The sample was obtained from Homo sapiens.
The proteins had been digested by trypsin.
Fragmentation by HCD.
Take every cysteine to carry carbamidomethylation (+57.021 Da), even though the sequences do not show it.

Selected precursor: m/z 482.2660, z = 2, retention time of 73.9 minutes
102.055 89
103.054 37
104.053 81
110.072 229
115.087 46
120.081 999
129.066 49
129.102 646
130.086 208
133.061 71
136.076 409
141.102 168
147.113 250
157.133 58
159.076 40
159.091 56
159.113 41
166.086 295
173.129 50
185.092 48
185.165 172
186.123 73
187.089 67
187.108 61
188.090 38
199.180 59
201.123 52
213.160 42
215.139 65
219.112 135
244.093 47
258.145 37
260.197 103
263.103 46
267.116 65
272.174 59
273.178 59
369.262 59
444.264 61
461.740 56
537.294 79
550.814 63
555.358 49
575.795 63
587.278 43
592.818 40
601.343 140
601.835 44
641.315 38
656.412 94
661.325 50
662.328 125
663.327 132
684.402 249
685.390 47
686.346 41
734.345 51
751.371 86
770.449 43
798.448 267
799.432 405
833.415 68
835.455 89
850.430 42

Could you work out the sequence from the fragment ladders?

The precursor, m/z 482.2660 with charge state 2+, has neutral mass 962.517 Da.

From a start of water plus a proton (19.018), the y ions read from the C-terminal end:
y1 166.086: +147.068 = F
y 751.371: +585.285 = a gap of unknown composition
y 850.430: +99.059 = V
MH+ minus the last y ion: 113.09 = L/I

b ions, from the N-terminus, starting at a proton (1.007):
b2 213.160: +212.153 = tentatively L/I + V, order unknown
b3 369.262: +156.102 = R
b 555.358: +186.096 = tentatively W, or S + V, order unknown
b 684.402: +129.044 = E
b 798.448: +114.046 = N
MH+ - H2O - last b ion: 147.07 = F

Result: LVR<gap 186.096>ENF, incomplete where a mass is shown. I and L are not distinguished.

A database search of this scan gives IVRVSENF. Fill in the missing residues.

Gap 186.096 -> VS (186.100)
Peptide mass: 962.519 Da (calculated).

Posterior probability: 99%
Fragment assignments: [(102.055, "imm E"), (120.081, "imm F"), (166.086, "y1"), (185.165, "a2"), (213.160, "b2"), (263.103, "y2-NH3"), (369.262, "b3"), (555.358, "b5"), (656.412, "a6"), (684.402, "b6"), (734.345, "y6-NH3"), (751.371, "y6"), (770.449, "a7"), (798.448, "b7"), (833.415, "y7-NH3"), (850.430, "y7")]